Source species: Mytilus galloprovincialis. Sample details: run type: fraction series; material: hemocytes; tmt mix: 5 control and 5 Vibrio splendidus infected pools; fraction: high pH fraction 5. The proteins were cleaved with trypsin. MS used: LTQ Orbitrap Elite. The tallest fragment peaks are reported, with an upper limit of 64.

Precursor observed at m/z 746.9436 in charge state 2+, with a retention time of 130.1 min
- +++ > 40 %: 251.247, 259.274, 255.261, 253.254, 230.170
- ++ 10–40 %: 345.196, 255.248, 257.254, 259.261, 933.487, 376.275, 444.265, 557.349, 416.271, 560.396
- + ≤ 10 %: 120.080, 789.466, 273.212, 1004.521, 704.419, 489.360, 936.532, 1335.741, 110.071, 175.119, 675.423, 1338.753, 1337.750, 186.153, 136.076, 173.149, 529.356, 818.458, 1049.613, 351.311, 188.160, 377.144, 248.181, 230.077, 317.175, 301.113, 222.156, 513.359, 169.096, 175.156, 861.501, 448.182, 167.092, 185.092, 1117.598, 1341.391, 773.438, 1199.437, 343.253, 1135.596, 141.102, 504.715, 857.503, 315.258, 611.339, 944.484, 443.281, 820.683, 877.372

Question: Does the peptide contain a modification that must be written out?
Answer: Yes. Modification list: a TMT 6/10/11-plex tag on the N-terminus and a TMT 6/10/11-plex tag on K9.

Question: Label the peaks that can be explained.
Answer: y(1)+ 376.275; y(2)+ 489.360; y(3)+ 560.396; y(4)+ 675.423; y(5)+ 789.466; y(6)+ 936.532; y(7)+ 1049.613; b(1)+ 345.196; b(2)+ 444.265; b(3)+ 557.349; b(4)+ 704.419; b(5)+ 818.458; b(6)+ 933.487; b(7)+ 1004.521; b(8)+ 1117.598; a(2)+ 416.271; a(3)+ 529.356; internal-NDA 301.113; internal-FND 377.144; internal-FNDA 448.182; immonium F 120.080; whole tag 230.170

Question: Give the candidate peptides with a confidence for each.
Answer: [+229.1629]-DVLFNDAIK[+229.1629]
Confidence: 0.99

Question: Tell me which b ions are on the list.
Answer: b1, b2, b3, b4, b5, b6, b7 and b8.